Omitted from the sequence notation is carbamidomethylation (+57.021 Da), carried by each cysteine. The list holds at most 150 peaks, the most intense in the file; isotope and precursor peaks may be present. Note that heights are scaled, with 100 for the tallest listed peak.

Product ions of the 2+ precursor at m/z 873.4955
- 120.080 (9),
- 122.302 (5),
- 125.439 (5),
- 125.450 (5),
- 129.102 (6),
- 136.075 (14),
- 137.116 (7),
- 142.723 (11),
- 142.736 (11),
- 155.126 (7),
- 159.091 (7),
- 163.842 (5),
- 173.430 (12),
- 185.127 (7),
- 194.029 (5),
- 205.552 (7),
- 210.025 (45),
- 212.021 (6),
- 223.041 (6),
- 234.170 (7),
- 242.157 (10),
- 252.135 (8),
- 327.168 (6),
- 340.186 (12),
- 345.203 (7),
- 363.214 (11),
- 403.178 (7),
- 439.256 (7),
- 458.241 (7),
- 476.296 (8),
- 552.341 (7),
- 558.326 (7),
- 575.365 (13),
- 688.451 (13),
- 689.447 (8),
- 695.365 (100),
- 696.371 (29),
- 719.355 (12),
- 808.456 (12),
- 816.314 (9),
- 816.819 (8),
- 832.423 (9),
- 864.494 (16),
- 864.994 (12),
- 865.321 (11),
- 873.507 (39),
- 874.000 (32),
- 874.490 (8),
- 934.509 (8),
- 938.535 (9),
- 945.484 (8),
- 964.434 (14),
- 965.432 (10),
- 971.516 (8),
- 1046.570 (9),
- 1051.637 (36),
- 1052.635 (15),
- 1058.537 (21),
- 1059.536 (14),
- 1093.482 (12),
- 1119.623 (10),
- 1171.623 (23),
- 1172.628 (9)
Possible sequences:
* K[Label:13C(6)15N(2)]PELVISYLPPGMASK[Label:13C(6)15N(2)] (0.99)
Modifications: a heavy SILAC label on K1 and a heavy SILAC label on K16
Chemical formula: C68[13C]12H132N14[15N]4O22S
Calculated mass: 1744.9768 Da
Precursor mass error: -0.2 ppm
Intensity explained: 53%
Source protein: General transcription factor II-I (GTF2I, P78347)
Organism: Homo sapiens
Neutral mass: 1744.976 Da
Matched peaks:
ion	m/z
y_1+	155.126
y_2+	242.157
y_7+	695.365
y_8+	808.456
y_9+	971.516
y_10+	1058.537
y_11+	1171.623
b_2+	234.170
b_3+	363.214
b_4+	476.296
b_5+	575.365
b_6+	688.451
b_8+	938.535
b_9+	1051.637
y_1-H2O+	137.116
b_3-H2O+	345.203
p-H2O++	864.494
int. PPG	252.135
int. PEL	340.186
int. PELV	439.256
int. PELVI	552.341
Imm-Y	136.075
y_7+ iso1	696.371
p-H2O++ iso1	864.994
b_9+ iso1	1052.635
y_10+ iso1	1059.536
y_11+ iso1	1172.628

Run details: Source organism: Homo sapiens. Experimental condition: strain: HEK293T; material: cells; extract: FLAG pull-down of PP7-tagged RNA. Proteins were proteolysed with trypsin. Spectra were acquired by HCD fragmentation; the instrument was Orbitrap Fusion.